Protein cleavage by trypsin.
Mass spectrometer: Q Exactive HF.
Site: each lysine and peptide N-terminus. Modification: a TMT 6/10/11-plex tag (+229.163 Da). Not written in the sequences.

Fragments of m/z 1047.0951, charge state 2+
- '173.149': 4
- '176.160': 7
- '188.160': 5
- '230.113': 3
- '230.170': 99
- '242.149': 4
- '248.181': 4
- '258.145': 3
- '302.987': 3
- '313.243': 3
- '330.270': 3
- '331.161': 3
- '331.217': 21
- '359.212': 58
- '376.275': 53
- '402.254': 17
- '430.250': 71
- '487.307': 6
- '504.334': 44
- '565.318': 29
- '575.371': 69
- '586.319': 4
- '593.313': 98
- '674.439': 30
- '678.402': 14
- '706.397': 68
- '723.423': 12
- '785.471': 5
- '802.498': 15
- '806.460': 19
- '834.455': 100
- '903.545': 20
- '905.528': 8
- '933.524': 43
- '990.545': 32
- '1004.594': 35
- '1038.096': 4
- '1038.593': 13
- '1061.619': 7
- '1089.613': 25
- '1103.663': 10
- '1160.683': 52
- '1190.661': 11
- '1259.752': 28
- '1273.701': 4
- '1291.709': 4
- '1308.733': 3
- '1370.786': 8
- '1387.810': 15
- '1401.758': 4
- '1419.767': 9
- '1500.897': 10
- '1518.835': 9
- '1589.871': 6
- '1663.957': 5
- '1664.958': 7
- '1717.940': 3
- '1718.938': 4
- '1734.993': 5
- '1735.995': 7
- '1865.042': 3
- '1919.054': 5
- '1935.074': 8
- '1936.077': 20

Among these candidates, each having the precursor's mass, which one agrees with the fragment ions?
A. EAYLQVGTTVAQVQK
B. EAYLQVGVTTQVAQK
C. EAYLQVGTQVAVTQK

Answer: B (EAYLQVGVTTQVAQK). Compare the matched b and y ions: 20 for A, 28 for B and 18 for C.

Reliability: very strong, 99%
Explained peaks:
230.113  internal TQ
230.170  tag ion
242.149  internal LQ
258.145  internal GVT
331.161  internal TTQ
331.217  a1
359.212  b1
376.275  y1
402.254  a2
430.250  b2
487.307  y2-NH3
504.334  y2
565.318  a3
575.371  y3
593.313  b3
674.439  y4
678.402  a4
706.397  b4
785.471  y5-NH3
802.498  y5
806.460  a5
834.455  b5
903.545  y6
905.528  a6
933.524  b6
990.545  b7
1004.594  y7
1038.096  precursor-H2O²⁺
1038.593  precursor-NH3²⁺
1061.619  a8
1089.613  b8
1103.663  y8
1160.683  y9
1190.661  b9
1259.752  y10
1273.701  b10-H2O
1291.709  b10
1370.786  y11-NH3
1387.810  y11
1401.758  b11-H2O
1419.767  b11
1500.897  y12
1518.835  b12
1589.871  b13
1663.957  y13
1664.958  y13 isotope
1717.940  b14
1718.938  b14 isotope
1734.993  y14
1735.995  y14 isotope